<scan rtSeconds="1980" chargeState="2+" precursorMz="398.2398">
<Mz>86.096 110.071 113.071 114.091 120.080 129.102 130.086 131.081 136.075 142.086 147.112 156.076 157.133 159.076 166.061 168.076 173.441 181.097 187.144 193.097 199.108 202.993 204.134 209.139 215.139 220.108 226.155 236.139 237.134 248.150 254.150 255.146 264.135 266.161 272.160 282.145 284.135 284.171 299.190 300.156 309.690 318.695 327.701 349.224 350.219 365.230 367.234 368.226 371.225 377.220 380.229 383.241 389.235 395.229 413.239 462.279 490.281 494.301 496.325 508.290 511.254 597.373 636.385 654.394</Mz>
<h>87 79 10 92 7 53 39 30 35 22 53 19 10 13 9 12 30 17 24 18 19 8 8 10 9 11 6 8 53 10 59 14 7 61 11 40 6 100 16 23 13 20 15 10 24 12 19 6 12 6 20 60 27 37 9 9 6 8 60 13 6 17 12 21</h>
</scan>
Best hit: [Formyl]-IGTIVHK [probable, 90%]
Protein match: Small ribosomal subunit protein eS4B (RPS4B, P0CX36)
Organism: Saccharomyces cerevisiae
Stretches of unproven order: none
Fragment assignments: [(86.096, "immonium L/I"), (110.071, "immonium H"), (114.091, "a1"), (129.102, "y1-H2O"), (130.086, "y1-NH3"), (131.081, "internal-GT-CO"), (142.086, "b1"), (147.112, "y1"), (159.076, "internal-GT"), (181.097, "b2-H2O"), (187.144, "internal-TI-CO"), (199.108, "b2"), (209.139, "internal-VH-CO"), (215.139, "internal-TI"), (237.134, "internal-VH"), (266.161, "y2-H2O"), (272.160, "a3"), (282.145, "b3-H2O"), (284.171, "y2"), (299.190, "y5++"), (300.156, "b3"), (318.695, "y6-H2O++"), (327.701, "y6++"), (350.219, "internal-IVH"), (365.230, "y3-H2O"), (383.241, "y3"), (389.235, "prec-H2O++"), (395.229, "b4-H2O"), (413.239, "b4"), (494.301, "b5-H2O"), (496.325, "y4"), (597.373, "y5"), (636.385, "y6-H2O"), (654.394, "y6")]

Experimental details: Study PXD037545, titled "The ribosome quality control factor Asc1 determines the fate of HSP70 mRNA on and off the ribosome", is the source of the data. The sample is from Saccharomyces cerevisiae. Sample details: strain: BY4741; material: cell lysate; genotype: Asc1-3xFLAG tagged; treatment: heat shock 42°C; time: 1 h; medium: YPD; extract: anti-FLAG immunoprecipitation. The protein sample was treated with trypsin for digestion. Tandem mass spectra were obtained on Orbitrap Fusion.